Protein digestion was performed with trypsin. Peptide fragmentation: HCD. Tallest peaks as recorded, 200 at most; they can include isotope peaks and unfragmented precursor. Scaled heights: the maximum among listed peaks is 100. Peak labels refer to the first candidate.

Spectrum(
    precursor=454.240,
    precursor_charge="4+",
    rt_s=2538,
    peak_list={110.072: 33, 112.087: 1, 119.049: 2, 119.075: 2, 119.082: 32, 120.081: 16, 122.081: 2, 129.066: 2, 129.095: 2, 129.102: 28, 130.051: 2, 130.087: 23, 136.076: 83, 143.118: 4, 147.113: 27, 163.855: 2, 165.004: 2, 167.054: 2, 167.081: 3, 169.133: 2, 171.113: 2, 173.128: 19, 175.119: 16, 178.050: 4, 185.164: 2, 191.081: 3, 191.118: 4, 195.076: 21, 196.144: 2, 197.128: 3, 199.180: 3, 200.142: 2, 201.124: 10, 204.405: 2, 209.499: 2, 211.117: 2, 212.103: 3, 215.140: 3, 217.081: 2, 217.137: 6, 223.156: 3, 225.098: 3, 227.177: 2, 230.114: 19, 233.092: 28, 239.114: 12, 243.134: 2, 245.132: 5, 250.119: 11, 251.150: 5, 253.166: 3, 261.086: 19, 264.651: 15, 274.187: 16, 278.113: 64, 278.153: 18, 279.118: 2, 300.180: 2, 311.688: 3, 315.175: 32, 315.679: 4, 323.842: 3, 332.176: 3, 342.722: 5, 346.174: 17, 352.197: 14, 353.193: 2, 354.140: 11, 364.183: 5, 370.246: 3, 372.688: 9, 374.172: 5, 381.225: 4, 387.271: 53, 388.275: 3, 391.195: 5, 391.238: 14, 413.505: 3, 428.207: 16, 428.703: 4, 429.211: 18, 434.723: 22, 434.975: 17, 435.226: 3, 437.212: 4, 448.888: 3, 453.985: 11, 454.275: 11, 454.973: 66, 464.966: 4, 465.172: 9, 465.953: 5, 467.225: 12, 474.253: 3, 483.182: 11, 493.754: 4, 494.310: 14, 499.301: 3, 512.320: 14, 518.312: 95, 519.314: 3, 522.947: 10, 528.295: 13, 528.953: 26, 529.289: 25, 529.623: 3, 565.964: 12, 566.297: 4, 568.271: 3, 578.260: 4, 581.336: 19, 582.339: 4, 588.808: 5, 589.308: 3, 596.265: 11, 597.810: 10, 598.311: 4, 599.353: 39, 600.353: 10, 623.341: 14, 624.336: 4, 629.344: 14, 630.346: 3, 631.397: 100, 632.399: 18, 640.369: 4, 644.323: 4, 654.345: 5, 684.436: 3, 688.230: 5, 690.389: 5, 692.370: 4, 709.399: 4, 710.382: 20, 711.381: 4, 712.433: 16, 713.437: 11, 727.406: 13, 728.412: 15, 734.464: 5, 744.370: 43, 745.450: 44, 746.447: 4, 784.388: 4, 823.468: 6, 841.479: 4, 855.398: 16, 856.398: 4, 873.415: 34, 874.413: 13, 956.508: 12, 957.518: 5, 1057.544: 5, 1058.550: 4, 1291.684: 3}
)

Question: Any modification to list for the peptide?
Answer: No modifications to list.

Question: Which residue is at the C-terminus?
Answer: The residue is lysine (K).

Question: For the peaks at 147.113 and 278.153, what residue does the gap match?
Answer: The interval measures 131.040 and matches methionine (M), residue mass 131.040.

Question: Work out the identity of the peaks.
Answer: 147.113: y1 +K, 278.153: y2 +M, 391.238: y3 +I, 528.295: y4 +H, 264.651: y4++, 629.344: y5 +T, 315.175: y5++, 744.370: y6 +D, 372.688: y6++, 873.415: y7 +E, 437.212: y7++, 493.754: y8++ +L, 528.953: y13+++, 230.114: b2 +TQ, 499.301: b4 +LR, 129.102: y1-H2O, 130.087: y1-NH3, 855.398: y7-H2O, 428.207: y7-H2O++, 212.103: b2-H2O, 352.197: int THI, 354.140: int DTH, 467.225: int DTHI, 483.182: int EDTH, 512.320: int LRLE, 110.072: immonium H, 112.087: immonium R-NH3, 315.679: y5++ M+1, 529.289: y13+++ M+1, 529.623: y13+++ M+2, 630.346: y5 M+1, 856.398: y7-H2O M+1, 874.413: y7 M+1

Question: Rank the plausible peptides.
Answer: TQLRLESLEDTHIMK 0.90

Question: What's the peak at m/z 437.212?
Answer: That peak, m/z 437.212, is y7++: the last 7 residues (EDTHIMK), charge 2+.